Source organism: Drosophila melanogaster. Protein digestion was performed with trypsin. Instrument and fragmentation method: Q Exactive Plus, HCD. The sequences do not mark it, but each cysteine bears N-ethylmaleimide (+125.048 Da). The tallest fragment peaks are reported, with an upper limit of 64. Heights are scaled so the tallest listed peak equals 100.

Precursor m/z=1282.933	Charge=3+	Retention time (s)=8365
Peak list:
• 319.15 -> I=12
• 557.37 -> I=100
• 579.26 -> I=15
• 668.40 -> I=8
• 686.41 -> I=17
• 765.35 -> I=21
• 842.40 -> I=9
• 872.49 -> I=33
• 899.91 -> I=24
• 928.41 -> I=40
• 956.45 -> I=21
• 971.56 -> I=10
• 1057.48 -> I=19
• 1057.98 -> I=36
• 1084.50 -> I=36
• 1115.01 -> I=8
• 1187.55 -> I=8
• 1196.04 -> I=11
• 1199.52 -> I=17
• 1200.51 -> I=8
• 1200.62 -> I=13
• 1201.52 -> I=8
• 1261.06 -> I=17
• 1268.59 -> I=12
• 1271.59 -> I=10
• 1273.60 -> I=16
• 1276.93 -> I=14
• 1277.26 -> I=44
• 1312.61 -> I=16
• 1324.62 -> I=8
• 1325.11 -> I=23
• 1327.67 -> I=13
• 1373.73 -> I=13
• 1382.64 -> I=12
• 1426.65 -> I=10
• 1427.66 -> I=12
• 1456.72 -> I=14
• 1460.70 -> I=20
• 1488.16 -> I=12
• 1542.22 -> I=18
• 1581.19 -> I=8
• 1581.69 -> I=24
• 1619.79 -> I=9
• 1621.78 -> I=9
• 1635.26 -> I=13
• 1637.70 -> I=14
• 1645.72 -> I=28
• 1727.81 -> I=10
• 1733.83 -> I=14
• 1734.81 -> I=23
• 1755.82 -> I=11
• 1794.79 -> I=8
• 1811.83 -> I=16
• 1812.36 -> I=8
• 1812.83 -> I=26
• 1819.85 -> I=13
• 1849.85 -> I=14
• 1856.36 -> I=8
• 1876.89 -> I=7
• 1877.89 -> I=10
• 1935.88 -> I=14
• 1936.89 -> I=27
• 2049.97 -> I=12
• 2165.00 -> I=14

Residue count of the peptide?
32 amino acid residues.

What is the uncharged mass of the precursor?
By the relation M = (m/z − 1.00728) × 3, M is 3845.777 Da.

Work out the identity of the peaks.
[(557.37, "y5"), (686.41, "y6"), (872.49, "y7"), (971.56, "y8"), (1327.67, "y10"), (1456.72, "y11"), (1619.79, "y12"), (1733.83, "y13"), (1935.88, "y15"), (1324.62, "y21 2+"), (1755.82, "y29 2+"), (1819.85, "y30 2+"), (579.26, "b6"), (765.35, "b7"), (928.41, "b8"), (1084.50, "b10"), (1199.52, "b11"), (1312.61, "b12"), (1426.65, "b13"), (842.40, "b15 2+"), (899.91, "b16 2+"), (956.45, "b17 2+"), (1057.48, "b19 2+"), (1196.04, "b21 2+"), (1488.16, "b25 2+"), (1581.19, "b26 2+"), (1645.72, "b27 2+"), (668.40, "y6-H2O"), (319.15, "b3-H2O"), (1276.93, "precursor-H2O 3+"), (1277.26, "precursor-NH3 3+"), (1057.98, "b19 2+ M+1"), (1427.66, "b13 M+1"), (1581.69, "b26 2+ M+1"), (1936.89, "y15 M+1")]

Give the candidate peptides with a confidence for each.
HAQGGQWYGVDINKEDISDNYEQCVWEPSIIK
Probability: 99%

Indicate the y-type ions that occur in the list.
y5, y6, y7, y8, y10, y11, y12, y13, y15, y21, y29 and y30.

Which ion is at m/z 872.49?
Ion: y7. m/z: 872.49. Corresponds to the last 7 residues (WEPSIIK), charge 1+.

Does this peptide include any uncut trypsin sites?
1 found, after K14.